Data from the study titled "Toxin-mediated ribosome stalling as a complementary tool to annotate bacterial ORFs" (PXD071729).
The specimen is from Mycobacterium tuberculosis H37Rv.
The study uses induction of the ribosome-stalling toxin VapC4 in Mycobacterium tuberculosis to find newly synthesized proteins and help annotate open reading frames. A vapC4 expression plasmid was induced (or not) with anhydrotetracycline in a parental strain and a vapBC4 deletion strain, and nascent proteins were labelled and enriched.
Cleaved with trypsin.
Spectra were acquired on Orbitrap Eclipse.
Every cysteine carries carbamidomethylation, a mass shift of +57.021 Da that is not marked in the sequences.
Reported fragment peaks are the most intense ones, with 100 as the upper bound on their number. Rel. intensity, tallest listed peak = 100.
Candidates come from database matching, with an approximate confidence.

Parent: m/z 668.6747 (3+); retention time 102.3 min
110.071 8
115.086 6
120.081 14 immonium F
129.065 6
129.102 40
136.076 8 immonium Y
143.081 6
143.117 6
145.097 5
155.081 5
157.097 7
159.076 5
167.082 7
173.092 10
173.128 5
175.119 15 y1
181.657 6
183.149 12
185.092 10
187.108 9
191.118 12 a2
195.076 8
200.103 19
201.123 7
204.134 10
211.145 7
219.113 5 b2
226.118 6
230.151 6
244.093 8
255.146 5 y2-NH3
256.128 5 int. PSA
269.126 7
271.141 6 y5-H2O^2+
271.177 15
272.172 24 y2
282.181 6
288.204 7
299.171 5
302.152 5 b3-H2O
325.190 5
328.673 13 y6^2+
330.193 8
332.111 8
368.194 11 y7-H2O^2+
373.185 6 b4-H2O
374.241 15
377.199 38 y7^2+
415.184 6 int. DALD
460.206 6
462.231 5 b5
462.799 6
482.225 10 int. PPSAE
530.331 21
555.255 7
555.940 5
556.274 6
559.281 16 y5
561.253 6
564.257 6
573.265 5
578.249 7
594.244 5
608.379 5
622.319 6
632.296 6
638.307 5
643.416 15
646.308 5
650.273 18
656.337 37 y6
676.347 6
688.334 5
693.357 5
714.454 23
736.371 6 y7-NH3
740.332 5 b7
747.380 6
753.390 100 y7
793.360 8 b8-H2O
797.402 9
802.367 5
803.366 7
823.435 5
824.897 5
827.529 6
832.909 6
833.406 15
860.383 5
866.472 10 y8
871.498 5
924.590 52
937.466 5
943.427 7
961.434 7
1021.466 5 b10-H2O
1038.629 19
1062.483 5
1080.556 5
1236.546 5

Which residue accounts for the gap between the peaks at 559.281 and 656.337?
A gap of 97.056 fits proline (P), residue mass 97.053.

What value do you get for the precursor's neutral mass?
Subtract 1.00728 from the m/z and multiply the result by 3: 2003.002 Da.

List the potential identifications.
AFTAAYDALDVLPPSAEPR
ID confidence: firm, 99%
Alternatives: n/a

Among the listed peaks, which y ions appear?
y1, y2, y5, y6, y7 and y8.

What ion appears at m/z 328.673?
m/z 328.673 corresponds to y6^2+, i.e. the last 6 residues (PSAEPR), charge 2+.

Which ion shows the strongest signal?
m/z 753.390 is due to y7, that is, the last 7 residues (PPSAEPR), charge 1+.

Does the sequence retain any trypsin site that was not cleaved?
There are none.